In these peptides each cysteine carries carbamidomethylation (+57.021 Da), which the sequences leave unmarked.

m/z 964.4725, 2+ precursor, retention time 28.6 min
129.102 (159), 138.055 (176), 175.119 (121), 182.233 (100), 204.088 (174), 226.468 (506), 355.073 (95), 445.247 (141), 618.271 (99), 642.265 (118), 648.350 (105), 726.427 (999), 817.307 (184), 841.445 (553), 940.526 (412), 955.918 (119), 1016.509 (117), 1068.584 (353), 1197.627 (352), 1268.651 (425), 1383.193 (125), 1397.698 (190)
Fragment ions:
175.12 → y1
445.25 → y4
726.43 → y7
841.45 → y8
940.53 → y9
1068.58 → y10
1197.63 → y11
1268.65 → y12
1397.70 → y13
642.27 → b7-H2O
Putative peptide: LSGSGEEAEQVDPALAQAR, 0.99
Modifications: none | Error: +1.1 ppm | Bond coverage: 9 of 18 | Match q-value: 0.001

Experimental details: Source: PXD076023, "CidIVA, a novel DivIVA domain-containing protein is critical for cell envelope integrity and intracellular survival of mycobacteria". Conditions of this sample: organism: Mycobacterium smegmatis; material: cell lysate immunoprecipitate; treatment: anti-FLAG pull-down; time: 12 h growth. Cleavage enzyme: trypsin. Acquisition: HCD on orbitrap.